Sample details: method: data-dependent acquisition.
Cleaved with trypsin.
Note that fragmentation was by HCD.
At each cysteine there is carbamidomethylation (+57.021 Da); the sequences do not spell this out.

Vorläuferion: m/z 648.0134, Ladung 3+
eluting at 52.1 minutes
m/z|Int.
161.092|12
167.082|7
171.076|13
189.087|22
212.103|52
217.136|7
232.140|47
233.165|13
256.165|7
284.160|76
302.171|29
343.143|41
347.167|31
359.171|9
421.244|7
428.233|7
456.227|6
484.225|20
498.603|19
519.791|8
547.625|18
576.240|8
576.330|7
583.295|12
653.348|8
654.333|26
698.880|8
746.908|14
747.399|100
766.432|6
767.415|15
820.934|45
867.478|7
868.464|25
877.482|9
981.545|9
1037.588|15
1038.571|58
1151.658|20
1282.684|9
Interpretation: STIFPNMIGLTIAVHN[Deamidated]GR (almost certain)
Elemental formula: C86H140N24O25S; Precursor mass error: +2.1 ppm; Matched intensity: 85%; Bonds covered: 15 of 17; Precursor neutral mass: 1941.018 Da; Residues the ladder does not order: S1-T2, G17-R18
Peak assignments: y14++ (747.399), b3-H2O (284.160), y10 (1038.571), internal-PN (212.103), y2 (232.140), y15++ (820.934), internal-PNM (343.143), y3 (347.167), b3 (302.171), y6 (654.333), y8 (868.464), b2 (189.087), y11 (1151.658), y4 (484.225), y15+++ (547.625), y7 (767.415), b2-H2O (171.076), a2 (161.092), y5 (583.295), y12 (1282.684), internal-FPN (359.171), y9 (981.545), y16++ (877.482), y13++ (698.880), y10++ (519.791), y11++ (576.330), internal-PNMI (456.227)